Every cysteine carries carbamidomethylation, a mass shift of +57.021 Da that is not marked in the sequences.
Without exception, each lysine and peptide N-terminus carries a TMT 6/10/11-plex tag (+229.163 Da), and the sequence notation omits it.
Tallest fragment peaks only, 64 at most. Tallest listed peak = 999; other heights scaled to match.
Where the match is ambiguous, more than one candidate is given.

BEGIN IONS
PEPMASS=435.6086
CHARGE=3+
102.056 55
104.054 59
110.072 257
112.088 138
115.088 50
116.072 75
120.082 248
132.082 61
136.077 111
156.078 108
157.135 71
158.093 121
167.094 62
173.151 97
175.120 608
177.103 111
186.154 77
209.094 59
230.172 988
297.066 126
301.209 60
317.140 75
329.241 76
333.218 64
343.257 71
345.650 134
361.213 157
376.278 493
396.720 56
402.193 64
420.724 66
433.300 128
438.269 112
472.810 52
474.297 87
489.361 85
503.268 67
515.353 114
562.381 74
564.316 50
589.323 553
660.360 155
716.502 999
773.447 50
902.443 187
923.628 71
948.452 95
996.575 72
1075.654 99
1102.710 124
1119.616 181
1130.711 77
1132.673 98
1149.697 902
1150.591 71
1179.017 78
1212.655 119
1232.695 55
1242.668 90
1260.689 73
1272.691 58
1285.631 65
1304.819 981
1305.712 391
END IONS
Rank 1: MLDALKR
Assignment confidence: 0.98
PTMs: only the fixed ones; Explained intensity: 48%; Bond coverage: 6 of 6; Precursor neutral mass: 1303.804 Da; Termini: one end was not made by the enzyme; Residues whose order the peaks leave open: none
Peak identities:
y1 175.120
y4 716.502
y6^2 472.810
b1 361.213
b2 474.297
b3 589.323
b4 660.360
b5 773.447
b6 1130.711
y1-NH3 158.093
y2-NH3 515.353
a1 333.218
a6 1102.710
prec 1304.819
immonium M 104.054
immonium R-NH3 112.088
cleaved tag 230.172

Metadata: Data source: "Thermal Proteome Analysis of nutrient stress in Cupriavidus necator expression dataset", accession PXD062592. Sample organism: Cupriavidus necator H16. Recorded for this sample: strain: H16; material: cells. The sample was digested using trypsin. Mass spectrometer: Q Exactive. Multiply charged fragments may be listed at their singly charged m/z, since the data were charge-deconvoluted.